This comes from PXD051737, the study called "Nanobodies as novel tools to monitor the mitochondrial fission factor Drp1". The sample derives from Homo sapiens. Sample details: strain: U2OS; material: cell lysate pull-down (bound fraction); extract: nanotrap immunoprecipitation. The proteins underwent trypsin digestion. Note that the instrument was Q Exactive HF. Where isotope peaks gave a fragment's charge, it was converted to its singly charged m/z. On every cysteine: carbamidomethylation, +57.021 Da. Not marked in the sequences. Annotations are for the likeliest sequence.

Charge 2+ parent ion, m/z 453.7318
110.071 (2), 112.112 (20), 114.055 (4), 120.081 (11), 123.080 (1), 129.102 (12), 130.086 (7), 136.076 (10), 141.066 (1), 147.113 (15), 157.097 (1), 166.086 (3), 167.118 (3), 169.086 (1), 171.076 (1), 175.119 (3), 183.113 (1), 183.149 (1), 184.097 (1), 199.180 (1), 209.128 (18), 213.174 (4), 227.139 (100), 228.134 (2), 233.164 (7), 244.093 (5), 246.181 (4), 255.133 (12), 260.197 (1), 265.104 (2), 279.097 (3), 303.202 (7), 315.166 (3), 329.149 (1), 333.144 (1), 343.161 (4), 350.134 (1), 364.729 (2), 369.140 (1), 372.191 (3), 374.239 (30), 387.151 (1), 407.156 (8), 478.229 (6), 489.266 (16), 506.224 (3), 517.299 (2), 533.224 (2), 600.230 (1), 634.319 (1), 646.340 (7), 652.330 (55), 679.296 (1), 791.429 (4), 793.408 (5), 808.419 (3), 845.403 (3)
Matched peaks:
m/z 147.11: y1 +K
m/z 246.18: y2 +V
m/z 303.20: y3 +G
m/z 374.24: y4 +A
m/z 489.27: y5 +D
m/z 652.33: y6 +Y
m/z 255.13: b2 +(+26.02)-DL
m/z 533.22: b4 +YD
m/z 129.10: y1-H2O
m/z 130.09: y1-NH3
m/z 634.32: y6-H2O
m/z 114.06: a1
m/z 227.14: a2
m/z 157.10: internal GV
m/z 228.13: internal AGV
m/z 244.09: internal DAG
m/z 279.10: internal YD
m/z 343.16: internal DAGV
m/z 350.13: internal YDA
m/z 407.16: internal YDAG
m/z 136.08: imm. Y
Sequence: (+26.02)-DLYDAGVK, probability 60%
Measured neutral mass: 905.449 Da